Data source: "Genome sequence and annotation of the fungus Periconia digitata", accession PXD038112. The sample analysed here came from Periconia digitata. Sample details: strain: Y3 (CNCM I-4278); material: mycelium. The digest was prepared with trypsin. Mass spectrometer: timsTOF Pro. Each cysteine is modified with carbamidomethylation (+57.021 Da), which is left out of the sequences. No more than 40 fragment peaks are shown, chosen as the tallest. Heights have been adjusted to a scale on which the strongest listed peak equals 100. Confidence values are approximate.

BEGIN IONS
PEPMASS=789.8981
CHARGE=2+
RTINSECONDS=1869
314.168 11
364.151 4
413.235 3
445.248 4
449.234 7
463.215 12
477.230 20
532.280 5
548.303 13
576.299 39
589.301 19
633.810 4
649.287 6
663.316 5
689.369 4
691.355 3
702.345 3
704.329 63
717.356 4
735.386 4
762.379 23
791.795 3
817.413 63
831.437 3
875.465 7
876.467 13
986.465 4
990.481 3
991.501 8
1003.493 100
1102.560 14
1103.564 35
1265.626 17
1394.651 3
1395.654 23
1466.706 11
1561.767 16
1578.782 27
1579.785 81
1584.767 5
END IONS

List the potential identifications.
* IAEYVWIDGSNGVR (99%)

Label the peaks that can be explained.
1003.493 -> y9, 817.413 -> y8, 704.329 -> y7, 576.299 -> b5, 1578.782 -> parent, 762.379 -> b6, 477.230 -> b4, 589.301 -> y6, 1265.626 -> y11, 1102.560 -> y10, 548.303 -> a5, 463.215 -> internal AEYV, 314.168 -> b3, 449.234 -> a4, 875.465 -> b7, 532.280 -> y5, 986.465 -> y9-NH3, 445.248 -> y4, 364.151 -> internal AEY, 1394.651 -> y12, 990.481 -> b8